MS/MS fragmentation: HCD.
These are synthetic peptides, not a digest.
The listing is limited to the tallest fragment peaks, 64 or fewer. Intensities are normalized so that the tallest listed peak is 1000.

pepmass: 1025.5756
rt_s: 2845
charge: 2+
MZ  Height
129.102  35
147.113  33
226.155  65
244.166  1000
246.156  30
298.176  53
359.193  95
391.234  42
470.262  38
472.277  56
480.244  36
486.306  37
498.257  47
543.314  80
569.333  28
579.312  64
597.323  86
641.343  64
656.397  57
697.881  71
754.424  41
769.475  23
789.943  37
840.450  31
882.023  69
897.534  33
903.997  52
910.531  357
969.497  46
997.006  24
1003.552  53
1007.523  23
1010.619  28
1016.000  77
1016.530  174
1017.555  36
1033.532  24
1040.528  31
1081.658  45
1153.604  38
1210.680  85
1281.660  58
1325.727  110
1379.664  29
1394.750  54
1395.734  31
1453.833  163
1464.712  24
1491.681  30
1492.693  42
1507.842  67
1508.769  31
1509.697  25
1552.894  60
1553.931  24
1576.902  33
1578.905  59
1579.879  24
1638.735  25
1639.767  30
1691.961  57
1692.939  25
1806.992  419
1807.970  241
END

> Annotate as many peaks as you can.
[(129.102, "y1-H2O"), (147.113, "y1"), (226.155, "y2-H2O"), (244.166, "y2"), (359.193, "y3"), (470.262, "a5"), (472.277, "y4"), (480.244, "b5-H2O"), (498.257, "b5"), (543.314, "y5"), (569.333, "a6"), (579.312, "b6-H2O"), (597.323, "b6"), (641.343, "b12(2+)"), (656.397, "y6"), (697.881, "b13(2+)"), (754.424, "b14(2+)"), (769.475, "y7"), (789.943, "b15(2+)"), (840.450, "b8"), (882.023, "y16(2+)"), (897.534, "y8"), (903.997, "b17(2+)"), (910.531, "y17(2+)"), (969.497, "b9"), (1010.619, "y9"), (1040.528, "b10"), (1081.658, "y10"), (1153.604, "b11"), (1281.660, "b12"), (1325.727, "y12"), (1394.750, "b13"), (1453.833, "y13"), (1507.842, "b14"), (1552.894, "y14"), (1691.961, "b16"), (1806.992, "b17")]

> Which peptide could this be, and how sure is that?
TEGPIVKDEALQILALDPK
P(correct): 99%

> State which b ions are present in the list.
b5, b6, b8, b9, b10, b11, b12, b13, b14, b15, b16 and b17.